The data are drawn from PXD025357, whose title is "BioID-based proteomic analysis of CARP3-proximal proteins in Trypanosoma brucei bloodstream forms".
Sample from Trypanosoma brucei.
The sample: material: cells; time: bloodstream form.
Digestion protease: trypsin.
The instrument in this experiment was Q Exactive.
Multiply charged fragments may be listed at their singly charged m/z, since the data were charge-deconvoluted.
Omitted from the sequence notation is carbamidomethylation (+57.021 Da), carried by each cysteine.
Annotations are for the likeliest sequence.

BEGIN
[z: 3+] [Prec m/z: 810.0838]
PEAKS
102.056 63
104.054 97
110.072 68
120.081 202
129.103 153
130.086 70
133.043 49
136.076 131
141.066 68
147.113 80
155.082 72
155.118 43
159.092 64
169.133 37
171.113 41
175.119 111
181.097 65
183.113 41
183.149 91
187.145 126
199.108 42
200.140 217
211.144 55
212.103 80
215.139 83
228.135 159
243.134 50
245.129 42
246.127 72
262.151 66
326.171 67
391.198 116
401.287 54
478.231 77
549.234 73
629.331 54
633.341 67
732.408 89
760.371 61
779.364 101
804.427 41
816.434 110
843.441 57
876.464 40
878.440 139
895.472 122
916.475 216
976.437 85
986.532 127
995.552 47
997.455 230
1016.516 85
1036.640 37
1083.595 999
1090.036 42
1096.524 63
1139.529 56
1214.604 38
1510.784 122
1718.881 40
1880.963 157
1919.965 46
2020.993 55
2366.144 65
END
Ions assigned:
  175.119 y1+ +R
  401.287 y3+ +LL
  816.434 y6+ +NWD
  986.532 y8+ +GL
  1083.595 y9+ +P
  876.464 y15++
  549.234 b5+
  1016.516 b9+
  1214.604 b11+ +PT
  1096.524 b10-NH3+
  102.056 imm E
  104.054 imm M
  133.043 imm C(cam)
  159.092 imm W
Peptide call: SSCTLKPLEPTMPGLNWDLLR, 90%
PTMs: only the fixed ones
Precursor error: +0.2 ppm
From protein: GAF domain-containing protein (Tb05.30H13.220, Q57VD8)
Observed mass: 2427.230 Da